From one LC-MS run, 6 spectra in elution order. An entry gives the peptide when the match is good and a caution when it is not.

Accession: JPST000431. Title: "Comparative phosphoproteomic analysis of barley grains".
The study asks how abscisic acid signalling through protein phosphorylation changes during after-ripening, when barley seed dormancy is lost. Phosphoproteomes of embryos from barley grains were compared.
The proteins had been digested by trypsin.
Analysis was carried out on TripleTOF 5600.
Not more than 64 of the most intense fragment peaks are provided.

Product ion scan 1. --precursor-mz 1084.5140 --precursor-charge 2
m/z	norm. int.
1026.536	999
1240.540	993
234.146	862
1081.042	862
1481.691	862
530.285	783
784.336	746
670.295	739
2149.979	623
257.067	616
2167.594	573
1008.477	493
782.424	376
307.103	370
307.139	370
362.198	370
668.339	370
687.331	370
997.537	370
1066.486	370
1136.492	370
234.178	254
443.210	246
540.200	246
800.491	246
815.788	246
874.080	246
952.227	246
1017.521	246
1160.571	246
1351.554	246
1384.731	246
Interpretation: LNSGTDVLQSQQISS[+79.9663]PAQSK
Reliability: 70%
Other contenders: LNSGTDVLQSQQIS[+79.9663]SPAQSK - 15%
These differ only in where the modification sits.
What each peak is (first sequence): 1240.540 is y11, 234.146 is y2, 1481.691 is y13, 530.285 is y5, 784.336 is y7, 670.295 is b7-NH3, 362.198 is y3, 687.331 is b7, 1136.492 is y10-NH3, 1384.731 is b13

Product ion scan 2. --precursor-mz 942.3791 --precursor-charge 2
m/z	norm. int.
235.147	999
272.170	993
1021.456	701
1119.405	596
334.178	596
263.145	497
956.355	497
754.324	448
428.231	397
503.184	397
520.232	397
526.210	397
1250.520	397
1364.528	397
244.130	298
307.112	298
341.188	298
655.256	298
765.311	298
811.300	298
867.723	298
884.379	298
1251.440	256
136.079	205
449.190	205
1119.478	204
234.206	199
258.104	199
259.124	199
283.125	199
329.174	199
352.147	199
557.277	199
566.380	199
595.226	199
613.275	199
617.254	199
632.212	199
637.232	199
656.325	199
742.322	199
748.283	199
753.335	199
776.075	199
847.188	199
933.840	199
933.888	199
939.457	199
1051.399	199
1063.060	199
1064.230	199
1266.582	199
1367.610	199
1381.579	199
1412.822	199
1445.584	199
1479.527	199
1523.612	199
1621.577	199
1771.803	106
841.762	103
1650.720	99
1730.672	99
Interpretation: YVAADNMYSDVESS[+79.9663]PR
Reliability: 95%
Elemental formula: C76H115N20O32PS
Precursor error: -0.4 ppm
What each peak is: 235.147 is a2, 272.170 is y2, 1021.456 is y9-H3PO4, 334.178 is b3, 956.355 is y8, 754.324 is y6, 428.231 is y4-H3PO4, 520.232 is b5, 526.210 is y4, 1364.528 is y11, 341.188 is y3-H3PO4, 655.256 is y5, 765.311 is b7, 811.300 is y14²⁺, 557.277 is y5-H3PO4, 617.254 is b6-NH3, 637.232 is y5-H2O, 656.325 is y6-H3PO4, 748.283 is b7-NH3, 1381.579 is y12-H3PO4, 1445.584 is b13, 1479.527 is y12, 1523.612 is y14-H3PO4

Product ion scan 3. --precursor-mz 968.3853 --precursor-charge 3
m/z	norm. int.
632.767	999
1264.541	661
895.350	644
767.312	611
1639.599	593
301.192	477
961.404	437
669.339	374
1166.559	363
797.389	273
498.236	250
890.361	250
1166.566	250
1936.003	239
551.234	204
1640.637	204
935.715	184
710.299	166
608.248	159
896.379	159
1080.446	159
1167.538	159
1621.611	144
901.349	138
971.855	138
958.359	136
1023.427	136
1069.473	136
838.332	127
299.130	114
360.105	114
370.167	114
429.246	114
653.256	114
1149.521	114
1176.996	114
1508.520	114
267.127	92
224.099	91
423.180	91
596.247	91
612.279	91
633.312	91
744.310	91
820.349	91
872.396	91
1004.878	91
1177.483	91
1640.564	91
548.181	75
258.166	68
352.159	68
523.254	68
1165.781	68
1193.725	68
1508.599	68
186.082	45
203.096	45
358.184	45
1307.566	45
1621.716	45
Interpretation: MYQGAGPGGAAGMDEDMPSGGAGAGGGS[+79.9663]GAGPK
Reliability: 90%
Elemental formula: C113H176N35O47PS3
Precursor error: -0.6 ppm
What each peak is: 632.767 is y16²⁺, 1264.541 is y16, 895.350 is y11, 767.312 is y9, 1639.599 is b17, 301.192 is y3, 961.404 is b11, 669.339 is y9-H3PO4, 1166.559 is y16-H3PO4, 797.389 is y11-H3PO4, 551.234 is b5, 935.715 is prec-H3PO4³⁺, 710.299 is y8, 608.248 is b6, 1080.446 is y14, 1621.611 is b17-H2O, 971.855 is y22²⁺, 1023.427 is y13, 838.332 is y10, 360.105 is internal-DED, 429.246 is y5, 653.256 is y7, 596.247 is y6, 744.310 is b8-H2O, 820.349 is y10-H2O, 1508.599 is b16

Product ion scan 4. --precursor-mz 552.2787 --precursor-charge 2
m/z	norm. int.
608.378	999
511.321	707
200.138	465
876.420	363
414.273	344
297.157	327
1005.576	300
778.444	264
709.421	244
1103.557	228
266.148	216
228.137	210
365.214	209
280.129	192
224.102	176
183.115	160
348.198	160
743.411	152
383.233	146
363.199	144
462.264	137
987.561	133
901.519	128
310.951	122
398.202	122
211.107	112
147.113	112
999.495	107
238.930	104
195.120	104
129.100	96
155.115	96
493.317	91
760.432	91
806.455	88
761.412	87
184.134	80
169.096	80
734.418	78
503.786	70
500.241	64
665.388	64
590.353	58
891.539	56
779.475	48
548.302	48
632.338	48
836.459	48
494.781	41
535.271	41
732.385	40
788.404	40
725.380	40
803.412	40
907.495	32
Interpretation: NLS[+79.9663]TPPPAVK
Reliability: 95%
Elemental formula: C46H79N12O17P
Precursor error: +0.4 ppm
What each peak is: 608.378 is y6, 511.321 is y5, 200.138 is a2, 876.420 is y8, 414.273 is y4, 297.157 is b3-H3PO4, 778.444 is y8-H3PO4, 709.421 is y7, 266.148 is internal-PPA, 228.137 is b2, 363.199 is internal-PPPA, 398.202 is b4-H3PO4, 211.107 is b2-NH3, 147.113 is y1, 129.100 is y1-H2O, 169.096 is internal-PA, 891.539 is y9-H3PO4

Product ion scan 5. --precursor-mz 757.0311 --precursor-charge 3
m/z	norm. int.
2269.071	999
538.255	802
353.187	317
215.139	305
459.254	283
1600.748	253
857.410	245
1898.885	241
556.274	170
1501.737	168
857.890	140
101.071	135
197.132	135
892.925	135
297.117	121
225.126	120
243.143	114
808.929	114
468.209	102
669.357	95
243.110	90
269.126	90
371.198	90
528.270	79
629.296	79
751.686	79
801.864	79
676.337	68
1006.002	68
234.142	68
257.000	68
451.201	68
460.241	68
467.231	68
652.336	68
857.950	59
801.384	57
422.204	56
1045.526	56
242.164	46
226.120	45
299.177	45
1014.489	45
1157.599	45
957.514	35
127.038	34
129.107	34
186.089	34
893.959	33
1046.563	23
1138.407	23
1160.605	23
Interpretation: ELQNALSQQSSSTRLS[+79.9663]PQSK
Reliability: 75%
What each peak is: 2269.071 is prec, 538.255 is b5-H2O, 353.187 is b3-H2O, 215.139 is a2, 459.254 is y4, 1600.748 is y14, 857.410 is y15²⁺, 1898.885 is y17, 556.274 is b5, 101.071 is imm(Q), 892.925 is y16²⁺, 225.126 is b2-H2O, 468.209 is b4-NH3, 669.357 is b6, 243.110 is internal-QN, 371.198 is b3, 528.270 is y5-H3PO4, 629.296 is y11²⁺, 234.142 is y2, 467.231 is b4-H2O, 652.336 is b6-NH3, 226.120 is internal-PQ, 186.089 is internal-NA

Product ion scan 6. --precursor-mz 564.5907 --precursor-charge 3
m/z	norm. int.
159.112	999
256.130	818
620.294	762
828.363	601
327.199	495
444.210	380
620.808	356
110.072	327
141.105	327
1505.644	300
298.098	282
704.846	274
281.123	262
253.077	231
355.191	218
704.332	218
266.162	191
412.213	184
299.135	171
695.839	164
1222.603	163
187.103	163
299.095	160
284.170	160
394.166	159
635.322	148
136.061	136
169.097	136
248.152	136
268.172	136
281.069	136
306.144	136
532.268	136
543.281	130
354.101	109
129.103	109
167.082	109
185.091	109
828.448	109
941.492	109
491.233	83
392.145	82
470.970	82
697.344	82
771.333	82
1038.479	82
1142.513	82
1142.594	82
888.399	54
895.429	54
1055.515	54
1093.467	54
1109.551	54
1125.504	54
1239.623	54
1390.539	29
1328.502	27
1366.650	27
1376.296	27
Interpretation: SVS[+79.9663]VPSNLGNNVC[+57.0215]HK
Reliability: 80%
Other contenders: S[+79.9663]VSVPSNLGNNVC[+57.0215]HK - 15%
These differ only in where the modification sits.
What each peak is (first sequence): 159.112 is a2, 256.130 is b3-H3PO4, 620.294 is y11²⁺, 828.363 is y7, 444.210 is y3, 110.072 is imm(H), 1505.644 is y13, 281.123 is internal-PSN-H2O, 355.191 is b4-H3PO4, 704.332 is y13-H3PO4²⁺, 266.162 is y2-H2O, 412.213 is internal-PSNL, 299.135 is internal-PSN, 187.103 is b2, 284.170 is y2, 169.097 is b2-H2O, 543.281 is y4, 354.101 is b3, 167.082 is internal-PS-H2O, 185.091 is internal-PS, 1038.479 is y9-NH3, 1142.513 is y10, 1055.515 is y9, 1125.504 is y10-NH3